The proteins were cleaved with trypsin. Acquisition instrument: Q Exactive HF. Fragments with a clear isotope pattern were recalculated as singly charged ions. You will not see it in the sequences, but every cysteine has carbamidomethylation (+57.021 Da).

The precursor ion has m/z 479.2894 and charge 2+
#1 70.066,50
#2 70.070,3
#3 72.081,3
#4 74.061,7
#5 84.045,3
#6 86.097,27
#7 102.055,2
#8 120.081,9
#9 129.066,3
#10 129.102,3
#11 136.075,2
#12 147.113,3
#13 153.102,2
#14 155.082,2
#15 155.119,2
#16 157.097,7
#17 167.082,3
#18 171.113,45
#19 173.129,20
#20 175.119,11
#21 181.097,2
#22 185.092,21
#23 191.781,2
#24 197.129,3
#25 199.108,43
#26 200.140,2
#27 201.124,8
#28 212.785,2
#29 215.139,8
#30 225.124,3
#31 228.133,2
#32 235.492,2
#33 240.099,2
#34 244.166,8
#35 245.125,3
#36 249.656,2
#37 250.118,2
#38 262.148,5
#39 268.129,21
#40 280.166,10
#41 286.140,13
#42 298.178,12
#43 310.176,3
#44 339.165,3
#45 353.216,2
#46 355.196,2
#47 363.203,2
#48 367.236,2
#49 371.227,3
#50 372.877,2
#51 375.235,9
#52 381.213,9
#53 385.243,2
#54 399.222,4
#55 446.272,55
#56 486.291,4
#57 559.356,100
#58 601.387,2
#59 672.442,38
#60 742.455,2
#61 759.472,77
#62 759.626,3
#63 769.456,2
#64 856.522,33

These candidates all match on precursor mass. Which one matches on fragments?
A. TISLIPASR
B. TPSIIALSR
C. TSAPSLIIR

Option B. Matched fragment ions of the b and y series: 4 for A, 11 for B and 3 for C.

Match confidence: 99%
Assigned peaks:
  559.356 y5
  759.472 y7
  446.272 y4
  70.066 immonium P
  171.113 a2
  199.108 b2
  672.442 y6
  856.522 y8
  86.097 immonium L/I
  185.092 internal-PS
  268.129 b3-H2O
  173.129 internal-SI-CO
  286.140 b3
  298.178 internal-PSI
  175.119 y1
  280.166 internal-PSI-H2O
  375.235 y3
  381.213 b4-H2O
  201.124 internal-SI
  74.061 a1
  157.097 internal-PS-CO
  262.148 y2
  399.222 b4
  167.082 internal-PS-H2O
  245.125 y2-NH3
  371.227 a4
  385.243 internal-SIIA
  181.097 b2-H2O